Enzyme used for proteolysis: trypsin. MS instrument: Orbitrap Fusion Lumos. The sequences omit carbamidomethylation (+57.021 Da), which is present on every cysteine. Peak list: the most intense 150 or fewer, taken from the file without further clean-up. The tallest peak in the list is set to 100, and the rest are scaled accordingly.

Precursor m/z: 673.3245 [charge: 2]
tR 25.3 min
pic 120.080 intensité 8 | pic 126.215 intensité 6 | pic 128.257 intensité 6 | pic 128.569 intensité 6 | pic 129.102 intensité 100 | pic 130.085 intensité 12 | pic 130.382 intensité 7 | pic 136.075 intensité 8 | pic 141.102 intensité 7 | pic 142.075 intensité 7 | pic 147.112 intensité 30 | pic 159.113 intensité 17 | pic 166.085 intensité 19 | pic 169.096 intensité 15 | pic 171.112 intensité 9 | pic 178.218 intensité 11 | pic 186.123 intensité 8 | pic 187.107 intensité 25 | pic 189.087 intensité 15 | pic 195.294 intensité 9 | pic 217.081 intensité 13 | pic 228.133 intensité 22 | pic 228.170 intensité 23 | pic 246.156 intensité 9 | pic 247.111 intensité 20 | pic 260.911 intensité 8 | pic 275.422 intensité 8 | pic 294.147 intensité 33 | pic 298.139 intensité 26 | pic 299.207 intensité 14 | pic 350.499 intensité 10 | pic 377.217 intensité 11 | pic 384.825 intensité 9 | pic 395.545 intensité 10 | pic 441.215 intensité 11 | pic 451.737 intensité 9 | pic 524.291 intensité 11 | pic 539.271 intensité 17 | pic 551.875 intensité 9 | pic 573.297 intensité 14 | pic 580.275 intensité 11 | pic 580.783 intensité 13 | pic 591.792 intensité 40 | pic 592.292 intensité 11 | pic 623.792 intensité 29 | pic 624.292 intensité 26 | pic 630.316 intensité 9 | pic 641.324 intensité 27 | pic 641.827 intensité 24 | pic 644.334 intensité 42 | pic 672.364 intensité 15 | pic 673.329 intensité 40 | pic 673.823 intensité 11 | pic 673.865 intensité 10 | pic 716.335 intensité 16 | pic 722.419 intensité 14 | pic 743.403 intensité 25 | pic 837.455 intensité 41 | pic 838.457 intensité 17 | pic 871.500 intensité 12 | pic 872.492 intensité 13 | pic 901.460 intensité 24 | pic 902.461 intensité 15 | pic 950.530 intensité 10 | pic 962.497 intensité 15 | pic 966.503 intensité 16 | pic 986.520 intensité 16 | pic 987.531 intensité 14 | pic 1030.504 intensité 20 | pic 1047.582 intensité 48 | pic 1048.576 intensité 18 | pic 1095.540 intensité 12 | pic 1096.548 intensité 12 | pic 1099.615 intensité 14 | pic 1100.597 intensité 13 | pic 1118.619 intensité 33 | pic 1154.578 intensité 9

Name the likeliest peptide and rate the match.
VSEEGKQFFM(+15.99)K
Match probability: 99%

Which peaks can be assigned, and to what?
y1 at 147.11, y2 at 294.15, y3 at 441.22, y5 at 716.34, y7 at 901.46, y8 at 1030.50, y9 2+ at 580.28, y10 2+ at 623.79, b2 at 187.11, b6 at 630.32, y1-H2O at 129.10, y1-NH3 at 130.09, y3-CH4SO at 377.22, y7-CH4SO at 837.46, y8-CH4SO at 966.50, y9-CH4SO at 1095.54, y10-CH4SO 2+ at 591.79, b2-H2O at 169.10, b3-H2O at 298.14, a2 at 159.11, precursor-CH4SO 2+ at 641.32, precursor 2+ at 673.33, Imm-F at 120.08, y10-CH4SO 2+ isotope at 592.29, y10 2+ isotope at 624.29, precursor-CH4SO 2+ isotope at 641.83, y7-CH4SO isotope at 838.46, y7 isotope at 902.46, y9-CH4SO isotope at 1096.55

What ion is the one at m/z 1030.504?
That peak, m/z 1030.504, is y8: the last 8 residues (EGKQFFMK), charge 1+.

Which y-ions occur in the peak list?
y1, y2, y3, y5, y7, y8, y9 and y10.

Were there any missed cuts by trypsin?
The number of missed sites is 1: after K6.